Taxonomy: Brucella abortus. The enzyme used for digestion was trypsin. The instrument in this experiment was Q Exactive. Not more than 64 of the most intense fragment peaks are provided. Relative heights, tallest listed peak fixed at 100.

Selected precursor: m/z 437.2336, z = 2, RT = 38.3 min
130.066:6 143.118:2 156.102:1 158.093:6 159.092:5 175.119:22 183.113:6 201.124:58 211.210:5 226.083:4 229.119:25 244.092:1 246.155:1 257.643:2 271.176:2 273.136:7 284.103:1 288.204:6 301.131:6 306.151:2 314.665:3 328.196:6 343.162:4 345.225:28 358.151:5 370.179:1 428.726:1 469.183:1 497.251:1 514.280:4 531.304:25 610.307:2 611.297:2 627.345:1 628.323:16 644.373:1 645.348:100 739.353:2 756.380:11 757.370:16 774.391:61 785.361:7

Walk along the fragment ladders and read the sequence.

The precursor appears at m/z 437.2336 with charge 2+; its neutral mass is 872.453 Da.

y series, read from the C-terminus, beginning at water plus a proton (19.018):
y1 175.119: +156.101 = R
y2 288.204: +113.085 = L/I
y3 345.225: +57.021 = G
y4 531.304: +186.079 = W
y5 645.348: +114.044 = N
y6 774.391: +129.043 = E
Difference between MH+ and the last y ion: 99.07 = V

b ladder, read from the N-terminal end, beginning with a proton (1.007):
b2 229.119: +228.112 = maybe D + L/I, or E + V, or M + P; order not shown
b3 343.162: +114.043 = N

VENWGLR is the matched peptide, and its calculated mass is 872.450 Da. The steps do not tell L from I, so the letters chosen there are not shown by the ladders.

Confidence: secure
Marked peaks:
y1: 175.119
y2: 288.204
y3: 345.225
y4: 531.304
y5: 645.348
y6: 774.391
b2: 229.119
b3: 343.162
y1-NH3: 158.093
y2-NH3: 271.176
y3-NH3: 328.196
y4-NH3: 514.280
y4-NH3(2+): 257.643
y5-NH3: 628.323
y5-NH3(2+): 314.665
y6-H2O: 756.380
y6-NH3: 757.370
a2: 201.124
EN-H2O internal: 226.083
EN internal: 244.092
NW-CO internal: 273.136
NW internal: 301.131
NWG internal: 358.151
imm(W): 159.092